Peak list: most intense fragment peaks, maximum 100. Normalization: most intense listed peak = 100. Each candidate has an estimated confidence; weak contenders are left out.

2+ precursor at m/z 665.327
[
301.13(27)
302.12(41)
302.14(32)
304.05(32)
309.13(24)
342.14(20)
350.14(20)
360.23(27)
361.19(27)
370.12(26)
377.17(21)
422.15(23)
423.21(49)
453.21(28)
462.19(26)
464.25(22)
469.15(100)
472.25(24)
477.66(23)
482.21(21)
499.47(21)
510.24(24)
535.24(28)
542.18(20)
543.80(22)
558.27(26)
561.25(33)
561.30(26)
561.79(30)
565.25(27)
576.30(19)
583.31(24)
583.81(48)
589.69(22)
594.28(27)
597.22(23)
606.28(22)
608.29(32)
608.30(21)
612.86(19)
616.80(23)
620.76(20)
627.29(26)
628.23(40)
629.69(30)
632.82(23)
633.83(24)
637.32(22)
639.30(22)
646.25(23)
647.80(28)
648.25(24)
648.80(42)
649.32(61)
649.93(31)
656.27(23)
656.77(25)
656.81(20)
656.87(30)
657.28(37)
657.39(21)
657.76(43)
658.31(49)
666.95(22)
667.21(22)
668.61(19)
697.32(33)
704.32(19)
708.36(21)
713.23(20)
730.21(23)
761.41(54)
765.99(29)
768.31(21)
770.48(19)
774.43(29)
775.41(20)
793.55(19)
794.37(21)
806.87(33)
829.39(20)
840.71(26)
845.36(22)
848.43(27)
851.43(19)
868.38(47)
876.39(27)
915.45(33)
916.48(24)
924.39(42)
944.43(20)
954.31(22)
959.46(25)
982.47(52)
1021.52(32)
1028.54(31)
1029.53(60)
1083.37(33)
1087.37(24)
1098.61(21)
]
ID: NHGIM(ox)LLSASDR
Confidence in the match: strong
Modified residues: oxidation on M5; Calculated mass: 1328.6507 Da; Matched intensity: 8%; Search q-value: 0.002; Precursor neutral mass: 1328.639 Da
Peak identities: 377.17 y(3) | 535.24 y(5) | 761.41 y(7) | 1021.52 y(9) | 608.30 y(11) 2+ | 309.13 b(3) | 576.30 y(11)-CH4SO 2+ | 656.81 p-NH3 2+

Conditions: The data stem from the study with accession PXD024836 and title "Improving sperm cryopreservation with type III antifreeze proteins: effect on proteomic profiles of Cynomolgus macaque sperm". The sample: organism: Macaca fascicularis; material: sperm. The peptides result from digestion with trypsin. Instrument for these spectra: timsTOF Pro.